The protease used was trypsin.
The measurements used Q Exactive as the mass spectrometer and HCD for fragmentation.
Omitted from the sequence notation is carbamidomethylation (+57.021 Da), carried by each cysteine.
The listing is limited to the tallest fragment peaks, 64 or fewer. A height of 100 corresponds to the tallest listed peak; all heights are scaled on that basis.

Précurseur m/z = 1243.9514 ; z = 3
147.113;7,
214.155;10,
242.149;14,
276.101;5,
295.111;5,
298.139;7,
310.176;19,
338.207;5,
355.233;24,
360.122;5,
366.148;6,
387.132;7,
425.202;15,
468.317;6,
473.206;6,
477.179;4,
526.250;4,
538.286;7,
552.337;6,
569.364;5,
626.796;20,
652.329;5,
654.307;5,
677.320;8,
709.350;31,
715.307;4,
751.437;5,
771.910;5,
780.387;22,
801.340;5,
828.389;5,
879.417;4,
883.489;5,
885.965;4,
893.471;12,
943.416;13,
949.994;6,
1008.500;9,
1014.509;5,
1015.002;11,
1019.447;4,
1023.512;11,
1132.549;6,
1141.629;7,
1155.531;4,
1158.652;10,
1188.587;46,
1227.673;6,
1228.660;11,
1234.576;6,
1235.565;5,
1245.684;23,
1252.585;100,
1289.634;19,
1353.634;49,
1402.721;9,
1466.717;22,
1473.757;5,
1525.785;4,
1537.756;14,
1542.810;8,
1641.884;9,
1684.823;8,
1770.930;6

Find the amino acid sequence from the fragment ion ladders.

The precursor, m/z 1243.9514 with charge state 3+, has neutral mass 3728.832 Da.

y ions in order from the C-terminus, measured from water plus a proton (19.018):
y1 147.113: +128.095 = K
y2 310.176: +163.063 = Y
y3 425.202: +115.026 = D
y4 538.286: +113.084 = L/I
y5 652.329: +114.043 = N
y6 709.350: +57.021 = G
y7 780.387: +71.037 = A
y8 893.471: +113.084 = L/I
y9 1008.500: +115.029 = D
y10 1155.531: +147.031 = M(+15.99)
y11 1252.585: +97.054 = P
y12 1353.634: +101.049 = T
y13 1466.717: +113.083 = L/I
y14 1537.756: +71.039 = A
y15 1684.823: +147.067 = F
From the end of the y ladder to the whole peptide (MH+): 2045.02 = unidentified residues

b series | from N-terminus | start H+ (1.007):
b2 242.149: +241.142 = possibly L/I + Q
b3 355.233: +113.084 = L/I
b4 468.317: +113.084 = L/I
b5 569.364: +101.047 = T
b(n) 883.489: +314.125 = possibly Q + W
b(n) 1158.652: +275.163 = possibly F + K
b(n) 1245.684: +87.032 = S
b(n) 1542.810: +297.126 = unidentified residues
b(n) 1641.884: +99.074 = V
b(n) 1770.930: +129.046 = E

Between the cleavages of b 1770.930 and y 1684.823, by the precursor mass: 275.09 = possibly M(+15.99) + Q

From these steps alone: [241.142]LLT[314.125][275.163]S[297.126]VE[275.09]FALTPM(+15.99)DLAGNLDYK. Read L as L or I.

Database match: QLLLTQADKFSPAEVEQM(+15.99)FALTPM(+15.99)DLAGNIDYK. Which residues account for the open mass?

Gap 241.142 -> QL (241.143)
Gap 314.125 -> QAD (314.123)
Gap 275.163 -> KF (275.163)
Gap 297.126 -> PAE (297.132)
Gap 275.09 -> QM(+15.99) (275.094)
Calculated mass 3728.832 Da; observed 3728.832 Da.

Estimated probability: 99%
Explained peaks: 147.113 y1, 214.155 a2, 242.149 b2, 276.101 int. QM(+15.99), 295.111 int. M(+15.99)F, 298.139 int. PAE, 310.176 y2, 338.207 b3-NH3, 355.233 b3, 360.122 int. PM(+15.99)D, 366.148 int. M(+15.99)FA, 425.202 y3, 468.317 b4, 473.206 int. PM(+15.99)DL, 526.250 int. PAEVE, 538.286 y4, 552.337 b5-NH3, 569.364 b5, 626.796 y11(2+), 652.329 y5, 654.307 int. PAEVEQ, 677.320 y12(2+), 709.350 y6, 751.437 b7-NH3, 771.910 b14(2+), 780.387 y7, 883.489 b8, 885.965 b16(2+), 893.471 y8, 949.994 b17(2+), 1008.500 y9, 1014.509 b18-H2O(2+), 1015.002 b18-NH3(2+), 1023.512 b18(2+), 1141.629 b10-NH3, 1155.531 y10, 1158.652 b10, 1188.587 y11-CH4SO, 1227.673 b11-H2O, 1228.660 b11-NH3, 1234.576 y11-H2O, 1235.565 y11-NH3, 1245.684 b11, 1252.585 y11, 1289.634 y12-CH4SO, 1353.634 y12, 1402.721 y13-CH4SO, 1466.717 y13, 1473.757 y14-CH4SO, 1525.785 b14-NH3, 1537.756 y14, 1542.810 b14, 1641.884 b15, 1684.823 y15, 1770.930 b16